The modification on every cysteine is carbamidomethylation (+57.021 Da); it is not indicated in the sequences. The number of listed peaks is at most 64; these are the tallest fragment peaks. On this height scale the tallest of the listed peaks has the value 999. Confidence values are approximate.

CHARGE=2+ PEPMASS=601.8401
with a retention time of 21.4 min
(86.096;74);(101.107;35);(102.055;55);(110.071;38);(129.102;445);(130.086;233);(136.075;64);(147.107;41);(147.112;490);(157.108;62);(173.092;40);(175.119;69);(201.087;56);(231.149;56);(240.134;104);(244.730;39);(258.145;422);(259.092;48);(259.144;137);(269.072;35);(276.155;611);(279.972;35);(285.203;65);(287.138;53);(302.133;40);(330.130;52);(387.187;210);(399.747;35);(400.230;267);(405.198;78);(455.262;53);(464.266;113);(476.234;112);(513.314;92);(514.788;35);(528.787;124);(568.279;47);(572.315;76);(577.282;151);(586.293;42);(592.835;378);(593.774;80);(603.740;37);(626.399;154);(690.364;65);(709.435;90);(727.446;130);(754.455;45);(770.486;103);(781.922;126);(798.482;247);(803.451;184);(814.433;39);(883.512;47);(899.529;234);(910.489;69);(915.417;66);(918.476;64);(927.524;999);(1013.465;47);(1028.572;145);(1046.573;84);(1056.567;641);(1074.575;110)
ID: RKDILTAEEK
Posterior probability: 0.99
Also possible: none in contention
PTMs: none
Theoretical neutral mass: 1201.6667 Da
Bond coverage: 9 of 9
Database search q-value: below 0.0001
Protein match: Urocanate hydratase (hutU, A0A2A6EE48)
Protein positions: 34-43
Observed mass: 1201.666 Da
Peak assignments:
(86.096;74) <immonium L/I>;(101.107;35) <immonium K>;(102.055;55) <immonium E>;(110.071;38) <none>;(129.102;445) <y1-18>;(130.086;233) <y1-17>;(136.075;64) <none>;(147.107;41) <none>;(147.112;490) <y1>;(157.108;62) <none>;(173.092;40) <int TA>;(175.119;69) <none>;(201.087;56) <int AE>;(231.149;56) <none>;(240.134;104) <none>;(244.730;39) <none>;(258.145;422) <y2-18>;(259.092;48) <int EE>;(259.144;137) <none>;(269.072;35) <none>;(276.155;611) <y2>;(279.972;35) <none>;(285.203;65) <b2>;(287.138;53) <none>;(302.133;40) <int TAE>;(330.130;52) <int AEE>;(387.187;210) <y3-18>;(399.747;35) <b7(2+)>;(400.230;267) <b3>;(405.198;78) <y3>;(455.262;53) <b8-18(2+)>;(464.266;113) <b8(2+)>;(476.234;112) <y4>;(513.314;92) <b4>;(514.788;35) <y9-18(2+)>;(528.787;124) <b9(2+)>;(568.279;47) <none>;(572.315;76) <none>;(577.282;151) <y5>;(586.293;42) <none>;(592.835;378) <prec-18(2+)>;(593.774;80) <none>;(603.740;37) <none>;(626.399;154) <b5>;(690.364;65) <y6>;(709.435;90) <b6-18>;(727.446;130) <b6>;(754.455;45) <none>;(770.486;103) <a7>;(781.922;126) <none>;(798.482;247) <b7>;(803.451;184) <y7>;(814.433;39) <none>;(883.512;47) <none>;(899.529;234) <a8>;(910.489;69) <none>;(915.417;66) <none>;(918.476;64) <y8>;(927.524;999) <b8>;(1013.465;47) <none>;(1028.572;145) <a9>;(1046.573;84) <y9>;(1056.567;641) <b9>;(1074.575;110) <none>

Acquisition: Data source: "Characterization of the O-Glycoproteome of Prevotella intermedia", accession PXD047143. Species sampled: Prevotella intermedia ATCC 25611 = DSM 20706. Sample conditions: strain: ATCC 25611. Digestion: trypsin. Acquisition instrument: Orbitrap Fusion Lumos.